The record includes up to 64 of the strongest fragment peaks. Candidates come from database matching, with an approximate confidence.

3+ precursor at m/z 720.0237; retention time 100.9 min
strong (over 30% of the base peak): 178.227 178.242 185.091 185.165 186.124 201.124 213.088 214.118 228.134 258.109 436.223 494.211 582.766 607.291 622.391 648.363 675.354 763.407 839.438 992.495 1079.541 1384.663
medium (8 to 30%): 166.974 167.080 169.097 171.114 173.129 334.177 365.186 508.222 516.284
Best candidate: NVVSQFVSSMSASADVLAMSK, strong
Modifications: none
Molecular formula: C91H152N24O32S2
Error: +2.2 ppm
Backbone bonds with an ion: 9 of 20
Residues whose order the peaks leave open: N1-V2, V3-F6, S8-M10, A12-A14, V16-L17, M19-K21
Fragment annotation: a2+ (186.12), b2+ (214.12), internal FVS (334.18), y3+ (365.19), y4+ (436.22), y6+ (648.36), b6+ (675.35), y7+ (763.41), y10+ (992.50), b10+ (1079.54), y14+ (1384.66)

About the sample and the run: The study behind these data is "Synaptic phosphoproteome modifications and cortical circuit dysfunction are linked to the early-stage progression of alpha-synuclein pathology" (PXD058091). The sample derives from Mus musculus. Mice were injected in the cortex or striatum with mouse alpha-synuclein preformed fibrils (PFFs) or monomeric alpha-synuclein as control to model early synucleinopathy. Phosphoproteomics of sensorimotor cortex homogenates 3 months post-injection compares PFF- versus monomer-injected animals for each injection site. Conditions of this sample: strain: C57; material: sensorimotor cortex homogenate; treatment: monomeric alpha-synuclein (control); time: 3 months post-injection; extract: phosphopeptide enrichment (PolyMAC). Proteins were subjected to digestion with trypsin. Note that the data were acquired on Orbitrap Fusion Lumos with HCD fragmentation.